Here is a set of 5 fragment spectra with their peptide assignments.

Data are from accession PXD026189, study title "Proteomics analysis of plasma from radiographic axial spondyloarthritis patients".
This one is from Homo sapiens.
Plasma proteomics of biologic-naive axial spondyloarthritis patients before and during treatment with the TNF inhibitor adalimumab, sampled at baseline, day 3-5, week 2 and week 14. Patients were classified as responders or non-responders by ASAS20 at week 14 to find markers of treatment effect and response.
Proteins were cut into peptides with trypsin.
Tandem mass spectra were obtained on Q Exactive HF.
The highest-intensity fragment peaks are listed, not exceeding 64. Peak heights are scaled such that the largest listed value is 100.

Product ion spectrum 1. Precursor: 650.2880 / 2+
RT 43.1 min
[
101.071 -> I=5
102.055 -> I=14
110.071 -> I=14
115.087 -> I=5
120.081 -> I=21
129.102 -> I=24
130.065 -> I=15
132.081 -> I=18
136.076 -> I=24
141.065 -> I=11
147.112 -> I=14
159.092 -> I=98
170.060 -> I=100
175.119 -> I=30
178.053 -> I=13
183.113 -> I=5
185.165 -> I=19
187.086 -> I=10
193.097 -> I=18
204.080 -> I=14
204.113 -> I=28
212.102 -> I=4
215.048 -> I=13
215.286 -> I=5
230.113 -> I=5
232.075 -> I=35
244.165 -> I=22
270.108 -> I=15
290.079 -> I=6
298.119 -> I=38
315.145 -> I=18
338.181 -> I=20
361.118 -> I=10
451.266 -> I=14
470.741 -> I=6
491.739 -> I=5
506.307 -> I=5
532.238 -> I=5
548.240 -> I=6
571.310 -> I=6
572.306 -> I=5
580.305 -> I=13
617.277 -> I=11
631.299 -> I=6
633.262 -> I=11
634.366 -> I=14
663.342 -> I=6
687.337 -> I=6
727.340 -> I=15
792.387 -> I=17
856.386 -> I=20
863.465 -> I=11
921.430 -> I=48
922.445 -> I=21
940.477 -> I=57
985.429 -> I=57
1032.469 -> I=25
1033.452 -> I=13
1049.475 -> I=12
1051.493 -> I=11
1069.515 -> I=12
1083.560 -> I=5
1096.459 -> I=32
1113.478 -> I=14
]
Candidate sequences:
#1 WQEEM[Oxidation]ELYR (confident, 99%)
Bond coverage: 8 of 8 | Source protein: Apolipoprotein A-I (APOA1, P02647) | Order not shown by the fragments: none
Peak annotations: 101.071 immonium Q | 102.055 immonium E | 136.076 immonium Y | 159.092 immonium W | 175.119 y1 | 298.119 b2-NH3 | 315.145 b2 | 338.181 y2 | 451.266 y3 | 548.240 y8-H2O²⁺ | 580.305 y4 | 663.342 y5-CH4SO | 727.340 y5 | 792.387 y6-CH4SO | 856.386 y6 | 921.430 y7-CH4SO | 985.429 y7 | 1096.459 y8-NH3 | 1113.478 y8

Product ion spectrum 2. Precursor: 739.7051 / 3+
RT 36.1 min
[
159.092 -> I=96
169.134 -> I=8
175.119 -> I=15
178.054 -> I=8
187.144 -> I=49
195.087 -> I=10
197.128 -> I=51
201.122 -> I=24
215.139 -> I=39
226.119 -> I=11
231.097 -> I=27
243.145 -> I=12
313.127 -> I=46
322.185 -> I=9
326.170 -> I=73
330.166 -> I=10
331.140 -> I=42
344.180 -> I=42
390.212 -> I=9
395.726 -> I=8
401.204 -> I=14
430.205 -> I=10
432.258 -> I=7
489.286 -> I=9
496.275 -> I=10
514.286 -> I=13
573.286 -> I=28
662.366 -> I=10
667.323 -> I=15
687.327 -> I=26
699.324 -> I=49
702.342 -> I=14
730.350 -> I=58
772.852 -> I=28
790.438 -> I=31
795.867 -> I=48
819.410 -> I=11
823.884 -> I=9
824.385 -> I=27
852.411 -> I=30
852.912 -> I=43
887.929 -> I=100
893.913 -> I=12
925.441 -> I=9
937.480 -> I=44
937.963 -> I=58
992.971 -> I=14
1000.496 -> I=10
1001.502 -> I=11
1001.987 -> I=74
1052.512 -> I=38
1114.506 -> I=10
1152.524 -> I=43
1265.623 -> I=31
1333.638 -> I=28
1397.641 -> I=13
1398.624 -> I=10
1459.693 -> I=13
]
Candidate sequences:
#1 ITEVALMGHLSC[Carbamidomethyl]DTKEERK (confident, 99%)
Bond coverage: 11 of 18 | Source protein: Apolipoprotein B-100 (APOB, P04114) | Order not shown by the fragments: G8-H9, S11-D13, T14-E16, E17-K19
Peak annotations: 187.144 a2 | 195.087 int. GH | 197.128 b2-H2O | 201.122 int. LS | 215.139 b2 | 231.097 int. TE | 326.170 b3-H2O | 330.166 int. TEV | 344.180 b3 | 395.726 y6²⁺ | 401.204 int. TEVA | 432.258 y3 | 496.275 b5-H2O | 514.286 b5 | 730.350 y12²⁺ | 790.438 y6 | 795.867 y13²⁺ | 852.411 y14²⁺ | 852.912 y14²⁺ iso1 | 887.929 y15²⁺ | 992.971 y17-H2O²⁺ | 1001.987 y17²⁺ | 1052.512 y18²⁺ | 1152.524 y9 | 1265.623 y10 | 1459.693 y12

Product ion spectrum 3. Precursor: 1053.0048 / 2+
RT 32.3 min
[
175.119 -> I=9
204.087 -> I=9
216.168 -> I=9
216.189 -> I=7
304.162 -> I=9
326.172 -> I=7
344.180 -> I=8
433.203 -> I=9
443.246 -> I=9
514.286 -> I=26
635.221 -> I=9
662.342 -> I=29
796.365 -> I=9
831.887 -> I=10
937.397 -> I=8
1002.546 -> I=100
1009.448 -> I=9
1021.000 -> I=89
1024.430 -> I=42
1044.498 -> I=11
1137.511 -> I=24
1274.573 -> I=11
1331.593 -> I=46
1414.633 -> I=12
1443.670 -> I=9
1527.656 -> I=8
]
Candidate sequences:
#1 ITEVALM[Oxidation]GHLSC[Carbamidomethyl]DTKEER (confident, 99%)
Bond coverage: 12 of 17 | Source protein: Apolipoprotein B-100 (APOB, P04114) | Order not shown by the fragments: I1-E3, L6-M7, C12-D13, T14-K15
Peak annotations: 175.119 y1 | 304.162 y2 | 326.172 b3-H2O | 344.180 b3 | 433.203 y3 | 443.246 b4 | 514.286 b5 | 662.342 y5 | 796.365 y13²⁺ | 831.887 y14²⁺ | 937.397 y7 | 1021.000 precursor-CH4SO²⁺ | 1024.430 y8 | 1044.498 precursor-NH3²⁺ | 1137.511 y9 | 1274.573 y10 | 1331.593 y11 | 1414.633 y12-CH4SO | 1443.670 b13

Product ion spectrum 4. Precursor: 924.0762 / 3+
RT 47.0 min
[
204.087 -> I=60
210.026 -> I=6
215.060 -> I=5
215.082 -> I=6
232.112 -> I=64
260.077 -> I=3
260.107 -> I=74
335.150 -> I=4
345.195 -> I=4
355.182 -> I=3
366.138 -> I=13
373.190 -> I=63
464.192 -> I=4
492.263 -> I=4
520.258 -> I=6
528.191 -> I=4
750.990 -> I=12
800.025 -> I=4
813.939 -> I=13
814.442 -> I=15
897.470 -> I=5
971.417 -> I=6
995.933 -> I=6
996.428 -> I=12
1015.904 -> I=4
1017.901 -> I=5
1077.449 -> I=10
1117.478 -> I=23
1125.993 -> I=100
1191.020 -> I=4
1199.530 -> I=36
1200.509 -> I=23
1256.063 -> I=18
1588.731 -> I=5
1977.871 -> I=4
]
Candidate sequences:
#1 C[Carbamidomethyl]VLFPYGGC[Carbamidomethyl]QGNGNKFYSEKEC[Carbamidomethyl]R (probable, 90%)
Bond coverage: 9 of 22 | Source protein: Protein AMBP (AMBP, P02760) | Order not shown by the fragments: C1-V2, G7-Q10, G11-F16, Y17-K20, C22-R23
Peak annotations: 232.112 a2 | 260.107 b2 | 335.150 y2 | 345.195 a3 | 355.182 b3-H2O | 373.190 b3 | 464.192 y3 | 492.263 a4 | 520.258 b4 | 971.417 y7 | 995.933 y17²⁺ | 996.428 y17²⁺ iso1 | 1077.449 y18²⁺ | 1117.478 y19-NH3²⁺ | 1125.993 y19²⁺ | 1191.020 y20-NH3²⁺ | 1199.530 y20²⁺ | 1256.063 y21²⁺ | 1588.731 y13

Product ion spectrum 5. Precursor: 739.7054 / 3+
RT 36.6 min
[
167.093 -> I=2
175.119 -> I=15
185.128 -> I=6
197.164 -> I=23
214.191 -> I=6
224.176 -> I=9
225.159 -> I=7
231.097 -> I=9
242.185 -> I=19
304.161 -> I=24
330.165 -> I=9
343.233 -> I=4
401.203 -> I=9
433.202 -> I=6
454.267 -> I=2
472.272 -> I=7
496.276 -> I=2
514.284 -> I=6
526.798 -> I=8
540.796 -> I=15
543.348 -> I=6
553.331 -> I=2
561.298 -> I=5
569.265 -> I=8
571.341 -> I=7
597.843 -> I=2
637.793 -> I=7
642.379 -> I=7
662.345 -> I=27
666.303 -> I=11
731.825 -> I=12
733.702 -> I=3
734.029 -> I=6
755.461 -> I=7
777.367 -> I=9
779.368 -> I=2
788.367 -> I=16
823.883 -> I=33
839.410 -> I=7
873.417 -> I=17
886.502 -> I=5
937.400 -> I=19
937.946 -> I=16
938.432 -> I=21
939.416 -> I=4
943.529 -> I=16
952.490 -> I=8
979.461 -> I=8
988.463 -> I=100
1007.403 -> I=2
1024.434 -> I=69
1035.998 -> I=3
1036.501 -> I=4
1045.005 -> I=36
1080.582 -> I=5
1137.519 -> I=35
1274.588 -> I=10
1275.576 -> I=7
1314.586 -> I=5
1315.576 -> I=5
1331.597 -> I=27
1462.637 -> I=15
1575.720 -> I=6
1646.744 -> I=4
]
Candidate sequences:
#1 KITEVALMGHLSC[Carbamidomethyl]DTKEER (confident, 99%)
Bond coverage: 18 of 18 | Source protein: Apolipoprotein B-100 (APOB, P04114) | Order not shown by the fragments: none
Peak annotations: 175.119 y1 | 185.128 int. AL | 214.191 a2 | 224.176 b2-H2O | 225.159 b2-NH3 | 231.097 int. TE | 242.185 b2 | 304.161 y2 | 330.165 int. TEV | 343.233 b3 | 401.203 int. TEVA | 433.202 y3 | 454.267 b4-H2O | 472.272 b4 | 540.796 b10²⁺ | 543.348 a5 | 553.331 b5-H2O | 561.298 y4 | 569.265 y9²⁺ | 571.341 b5 | 637.793 y10²⁺ | 642.379 b6 | 662.345 y5 | 666.303 y11²⁺ | 731.825 y12²⁺ | 733.702 precursor-H2O³⁺ | 734.029 precursor-NH3³⁺ | 755.461 b7 | 777.367 y6 | 779.368 y13-H2O²⁺ | 788.367 y13²⁺ | 823.883 y14²⁺ | 873.417 y15²⁺ | 886.502 b8 | 937.400 y7 | 937.946 y16²⁺ | 943.529 b9 | 979.461 y17-H2O²⁺ | 988.463 y17²⁺ | 1007.403 y8-NH3 | 1024.434 y8 | 1035.998 y18-H2O²⁺ | 1036.501 y18-NH3²⁺ | 1045.005 y18²⁺ | 1080.582 b10 | 1137.519 y9 | 1274.588 y10 | 1314.586 y11-NH3 | 1331.597 y11 | 1462.637 y12 | 1575.720 y13 | 1646.744 y14